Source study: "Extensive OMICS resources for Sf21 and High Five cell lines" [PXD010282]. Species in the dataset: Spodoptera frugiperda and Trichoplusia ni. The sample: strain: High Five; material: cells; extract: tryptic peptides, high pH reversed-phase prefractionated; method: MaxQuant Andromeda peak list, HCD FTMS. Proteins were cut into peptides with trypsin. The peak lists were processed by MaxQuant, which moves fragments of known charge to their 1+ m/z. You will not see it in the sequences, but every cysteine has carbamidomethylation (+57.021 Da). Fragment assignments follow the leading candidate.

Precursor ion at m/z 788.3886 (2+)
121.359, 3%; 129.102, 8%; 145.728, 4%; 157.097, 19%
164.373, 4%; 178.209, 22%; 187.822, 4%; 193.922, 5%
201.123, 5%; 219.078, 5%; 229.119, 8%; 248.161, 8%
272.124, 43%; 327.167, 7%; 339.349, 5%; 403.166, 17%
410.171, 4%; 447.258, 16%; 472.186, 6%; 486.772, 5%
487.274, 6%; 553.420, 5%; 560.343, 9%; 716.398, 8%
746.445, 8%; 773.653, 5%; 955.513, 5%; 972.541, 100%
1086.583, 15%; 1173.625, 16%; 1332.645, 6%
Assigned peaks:
248.161	y2 +TK
447.258	y4 +QA
560.343	y5 +L
746.445	y7 +SV
972.541	y9 +PE
486.772	y9²⁺
1086.583	y10 +N
1173.625	y11 +S
157.097	b1 +[Carbamyl]-L
272.124	b2 +D
403.166	b3 +M
955.513	y9-NH3
472.186	b4-H2O
129.102	a1
219.078	internal-MS
Possible identities:
* [Carbamyl]-LDMSNPESVLQATK | 85%
* none of these | 15%
Elemental formula: C65H110N18O25S
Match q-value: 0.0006
Residues whose order the peaks leave open: P6-E7, S8-V9, Q11-A12, T13-K14